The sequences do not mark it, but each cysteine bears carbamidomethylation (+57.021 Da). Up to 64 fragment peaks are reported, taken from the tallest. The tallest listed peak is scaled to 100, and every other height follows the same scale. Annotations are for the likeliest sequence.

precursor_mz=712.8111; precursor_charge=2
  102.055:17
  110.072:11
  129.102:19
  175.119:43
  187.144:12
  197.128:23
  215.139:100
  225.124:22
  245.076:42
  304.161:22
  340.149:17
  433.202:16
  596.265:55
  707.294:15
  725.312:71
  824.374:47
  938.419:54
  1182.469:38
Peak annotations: 102.055 is a1, 175.119 is y1, 215.139 is a2, 225.124 is b2-H2O, 245.076 is int DE, 304.161 is y2, 340.149 is b3-H2O, 433.202 is y3, 596.265 is y4, 707.294 is y5-H2O, 725.312 is y5, 824.374 is y6, 938.419 is y7
Ranked matches:
* ELDENVEYEER (prob. 99%)
Theoretical neutral mass: 1423.6103 Da; Precursor mass error: -1.9 ppm; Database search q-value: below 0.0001; Protein: Retinoblastoma-binding protein 5 (RBBP5, Q15291); Location: 338-348; Protein's organism: Homo sapiens; Order not shown by the fragments: E1-E4

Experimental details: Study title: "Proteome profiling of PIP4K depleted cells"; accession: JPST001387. Species sampled: Homo sapiens. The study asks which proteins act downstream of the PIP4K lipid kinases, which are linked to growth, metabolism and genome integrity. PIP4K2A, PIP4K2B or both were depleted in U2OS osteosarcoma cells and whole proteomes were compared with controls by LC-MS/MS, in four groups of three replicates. Conditions of this sample: strain: U2OS; material: cells. Digest: trypsin. Spectrometer: Q Exactive.